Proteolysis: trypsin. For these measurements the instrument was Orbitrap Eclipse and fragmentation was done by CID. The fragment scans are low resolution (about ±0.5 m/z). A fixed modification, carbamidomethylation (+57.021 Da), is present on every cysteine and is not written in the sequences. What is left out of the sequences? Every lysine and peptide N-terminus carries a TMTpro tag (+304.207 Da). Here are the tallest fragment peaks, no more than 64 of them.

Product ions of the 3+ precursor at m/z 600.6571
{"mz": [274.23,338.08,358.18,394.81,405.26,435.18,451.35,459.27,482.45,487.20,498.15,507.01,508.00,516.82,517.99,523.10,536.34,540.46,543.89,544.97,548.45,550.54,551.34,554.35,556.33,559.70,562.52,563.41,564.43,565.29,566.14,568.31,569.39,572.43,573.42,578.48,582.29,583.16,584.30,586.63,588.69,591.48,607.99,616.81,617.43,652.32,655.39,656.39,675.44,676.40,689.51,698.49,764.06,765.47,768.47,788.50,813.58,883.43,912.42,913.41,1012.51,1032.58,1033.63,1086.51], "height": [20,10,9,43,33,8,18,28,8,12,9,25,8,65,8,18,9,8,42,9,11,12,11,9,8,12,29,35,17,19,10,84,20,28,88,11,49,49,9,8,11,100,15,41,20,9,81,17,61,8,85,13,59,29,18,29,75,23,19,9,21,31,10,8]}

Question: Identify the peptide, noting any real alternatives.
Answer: QEIIEDLSYMVR
Confidence: very high

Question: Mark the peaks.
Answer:
  573.42 b7²⁺
  689.51 b9-H2O²⁺
  568.31 y4
  655.39 y5
  813.58 b11²⁺
  516.82 b6²⁺
  675.44 b3
  764.06 b10²⁺
  616.81 b8²⁺
  563.41 y9²⁺
  405.26 y3
  1032.58 b6
  788.50 b4
  507.01 y8²⁺
  883.43 y7
  1012.51 y8
  569.39 y4 13C
  274.23 y2
  768.47 y6
  656.39 y5 13C
  607.99 b8-H2O²⁺
  698.49 b9²⁺
  1033.63 b6 13C
  676.40 b3 13C

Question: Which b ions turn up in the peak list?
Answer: b3, b4, b6, b7, b8, b9, b10 and b11.

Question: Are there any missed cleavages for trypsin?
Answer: Zero.

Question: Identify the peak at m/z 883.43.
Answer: The ion observed at m/z 883.43 is y7. It represents the last 7 residues (DLSYMVR), charge 1+.